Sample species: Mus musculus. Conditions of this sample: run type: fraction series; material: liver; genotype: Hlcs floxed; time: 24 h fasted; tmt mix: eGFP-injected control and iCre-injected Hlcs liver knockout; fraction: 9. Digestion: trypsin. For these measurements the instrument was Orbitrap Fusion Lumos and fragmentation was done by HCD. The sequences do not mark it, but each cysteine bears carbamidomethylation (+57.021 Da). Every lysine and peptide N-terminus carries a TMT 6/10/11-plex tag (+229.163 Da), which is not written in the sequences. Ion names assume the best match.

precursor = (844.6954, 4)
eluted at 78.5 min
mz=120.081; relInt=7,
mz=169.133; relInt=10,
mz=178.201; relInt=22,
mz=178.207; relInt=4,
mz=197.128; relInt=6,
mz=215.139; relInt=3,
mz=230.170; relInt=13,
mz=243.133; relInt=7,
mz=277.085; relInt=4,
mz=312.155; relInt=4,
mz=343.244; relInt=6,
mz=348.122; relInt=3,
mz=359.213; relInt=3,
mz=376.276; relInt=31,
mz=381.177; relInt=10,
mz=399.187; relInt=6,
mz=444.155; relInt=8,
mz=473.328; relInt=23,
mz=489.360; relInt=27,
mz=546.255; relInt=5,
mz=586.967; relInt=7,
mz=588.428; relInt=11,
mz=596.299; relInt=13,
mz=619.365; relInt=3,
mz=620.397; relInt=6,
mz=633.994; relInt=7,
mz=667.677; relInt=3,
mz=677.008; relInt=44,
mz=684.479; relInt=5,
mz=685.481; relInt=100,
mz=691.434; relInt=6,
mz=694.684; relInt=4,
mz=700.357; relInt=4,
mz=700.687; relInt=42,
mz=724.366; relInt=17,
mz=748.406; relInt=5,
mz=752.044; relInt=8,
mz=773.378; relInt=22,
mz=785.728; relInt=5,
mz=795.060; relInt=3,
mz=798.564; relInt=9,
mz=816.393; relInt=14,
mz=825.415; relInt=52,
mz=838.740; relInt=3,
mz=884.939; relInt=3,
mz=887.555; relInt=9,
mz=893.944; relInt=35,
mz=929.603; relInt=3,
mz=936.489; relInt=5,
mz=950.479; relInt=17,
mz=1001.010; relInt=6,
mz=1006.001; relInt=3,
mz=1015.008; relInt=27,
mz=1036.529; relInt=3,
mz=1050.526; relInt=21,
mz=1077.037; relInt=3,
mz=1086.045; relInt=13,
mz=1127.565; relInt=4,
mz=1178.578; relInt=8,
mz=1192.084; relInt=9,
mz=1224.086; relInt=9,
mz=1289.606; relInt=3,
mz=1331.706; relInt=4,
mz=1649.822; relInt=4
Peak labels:
y1	376.276
y2	489.360
y3	588.428
y4	685.481
y4 2+	343.244
y5	798.564
y6	929.603
b1	359.213
b3	619.365
b4	748.406
b8	1178.578
b12	1649.822
b12 2+	825.415
b13 2+	893.944
b13 3+	596.299
b14 3+	633.994
b15 2+	1015.008
b15 3+	677.008
b16 2+	1050.526
b16 3+	700.687
b17 2+	1086.045
b17 3+	724.366
b18 3+	773.378
b19 2+	1224.086
b19 3+	816.393
b20 2+	1289.606
b13-H2O 2+	884.939
b15-H2O 2+	1006.001
b17-H2O 2+	1077.037
PV-CO internal	169.133
PV internal	197.128
LE-CO internal	215.139
LE internal	243.133
M(ox)E internal	277.085
AM(ox)E internal	348.122
imm. F	120.081
whole tag	230.170
Possible sequences: {"ELFESDLDRISDHLEAAM(ox)EMIPVLK": "98%"}
Modifications: oxidation on M18; Error: +0.5 ppm; Share of listed intensity explained: 75%; Backbone bonds with an ion: 17 of 24; Measured neutral mass: 3374.752 Da; Order not shown by the fragments: L2-F3, S5-D8, R9-D12